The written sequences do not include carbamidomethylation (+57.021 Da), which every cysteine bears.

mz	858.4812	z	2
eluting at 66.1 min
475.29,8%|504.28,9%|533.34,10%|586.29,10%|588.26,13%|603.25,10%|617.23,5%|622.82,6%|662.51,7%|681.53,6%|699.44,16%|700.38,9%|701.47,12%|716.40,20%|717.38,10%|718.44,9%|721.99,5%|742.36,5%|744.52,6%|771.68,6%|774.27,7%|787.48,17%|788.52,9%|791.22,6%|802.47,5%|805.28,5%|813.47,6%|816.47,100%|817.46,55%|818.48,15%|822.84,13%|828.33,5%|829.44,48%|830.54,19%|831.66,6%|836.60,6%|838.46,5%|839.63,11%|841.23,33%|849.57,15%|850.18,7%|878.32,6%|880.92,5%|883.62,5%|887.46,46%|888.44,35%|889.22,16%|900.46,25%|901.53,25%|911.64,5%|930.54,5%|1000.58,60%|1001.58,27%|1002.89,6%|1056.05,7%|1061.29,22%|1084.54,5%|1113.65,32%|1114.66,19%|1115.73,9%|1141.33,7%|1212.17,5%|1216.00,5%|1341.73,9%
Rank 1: QFVEVIIAPSVSAEAR
Posterior probability: 0.99
Error: +13.1 ppm; Observed mass: 1714.948 Da; Residues the ladder does not order: Q1-E4, P9-S10, S12-R16
Fragment ions:
816.47	y8
1000.58	y10
817.46	y8 iso1
829.44	b7
887.46	y9
1113.65	y11
1001.58	y10 iso1
900.46	b8
716.40	b6
1114.66	y11 iso1
830.54	b7 iso1
699.44	b6-NH3
849.57	p-H2O++
701.47	y7-H2O
533.34	y5
603.25	b5
586.29	b5-NH3
717.38	b6 iso1
504.28	b4
1341.73	y13 or b13
700.38	b6-NH3 iso1
883.62	b8-NH3
1084.54	b10

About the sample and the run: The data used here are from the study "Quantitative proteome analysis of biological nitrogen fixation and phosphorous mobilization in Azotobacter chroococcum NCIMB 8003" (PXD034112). The sample: organism: Azotobacter chroococcum; strain: NCIMB 8003; material: cells. Digestion enzyme: trypsin. Run on Orbitrap Fusion, fragmented with CID. Fragment masses are of low resolution, good to about 0.5 m/z.